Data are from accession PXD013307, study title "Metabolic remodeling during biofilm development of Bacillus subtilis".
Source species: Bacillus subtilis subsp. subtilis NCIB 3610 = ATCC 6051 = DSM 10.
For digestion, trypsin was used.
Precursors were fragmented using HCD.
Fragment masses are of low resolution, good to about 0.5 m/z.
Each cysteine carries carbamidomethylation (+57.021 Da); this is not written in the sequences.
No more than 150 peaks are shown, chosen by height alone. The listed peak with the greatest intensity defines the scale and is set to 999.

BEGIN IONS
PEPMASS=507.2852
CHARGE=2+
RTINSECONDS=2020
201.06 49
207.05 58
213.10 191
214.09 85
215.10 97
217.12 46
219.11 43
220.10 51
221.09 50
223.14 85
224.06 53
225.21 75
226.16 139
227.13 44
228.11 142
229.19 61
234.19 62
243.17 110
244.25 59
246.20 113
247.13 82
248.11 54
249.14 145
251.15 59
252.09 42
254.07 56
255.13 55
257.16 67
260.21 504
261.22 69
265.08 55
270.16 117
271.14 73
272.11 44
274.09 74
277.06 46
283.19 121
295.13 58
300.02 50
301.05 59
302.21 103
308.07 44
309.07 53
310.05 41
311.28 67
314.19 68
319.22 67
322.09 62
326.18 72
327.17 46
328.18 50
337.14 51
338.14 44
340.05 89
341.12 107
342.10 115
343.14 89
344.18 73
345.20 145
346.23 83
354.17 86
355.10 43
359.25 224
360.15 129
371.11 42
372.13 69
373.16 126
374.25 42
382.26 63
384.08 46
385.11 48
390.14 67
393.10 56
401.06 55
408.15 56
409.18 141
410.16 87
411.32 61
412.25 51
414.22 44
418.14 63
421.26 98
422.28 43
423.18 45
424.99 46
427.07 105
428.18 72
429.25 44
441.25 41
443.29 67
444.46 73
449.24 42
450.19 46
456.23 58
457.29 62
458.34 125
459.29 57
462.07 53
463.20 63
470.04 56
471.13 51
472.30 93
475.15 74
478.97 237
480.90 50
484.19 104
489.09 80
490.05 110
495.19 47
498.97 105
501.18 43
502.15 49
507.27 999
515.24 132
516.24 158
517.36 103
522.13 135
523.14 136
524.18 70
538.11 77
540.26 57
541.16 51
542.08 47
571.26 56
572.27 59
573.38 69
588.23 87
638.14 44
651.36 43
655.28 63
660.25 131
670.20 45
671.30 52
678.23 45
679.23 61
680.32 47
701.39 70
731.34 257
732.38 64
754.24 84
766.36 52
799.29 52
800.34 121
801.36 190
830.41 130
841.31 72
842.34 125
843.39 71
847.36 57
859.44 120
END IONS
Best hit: GPQASN(+0.98)VVKL (confidence 95%)
Modifications: deamidation on N6 | Elemental formula: C44H76N12O15 | Theoretical neutral mass: 1012.5553 Da | Precursor mass error: +0.5 ppm | Share of listed intensity explained: 16% | Backbone bonds with an ion: 8 of 9 | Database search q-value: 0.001 | From protein: Cold shock protein CspD (cspD, P51777) | Residues: 57-66 | Neutral mass: 1012.556 Da | Stretches of unproven order: K9-L10
Assignments: y2 260.21 | y3 359.25 | y4 458.34 | y5 573.38 | y7 731.34 | y8 859.44 | y9++ 478.97 | b3 283.19 | b4 354.17 | b7 655.28 | b3-H2O 265.08 | b4-NH3 337.14 | b5-H2O 423.18 | a4 326.18 | y7 M+1 732.38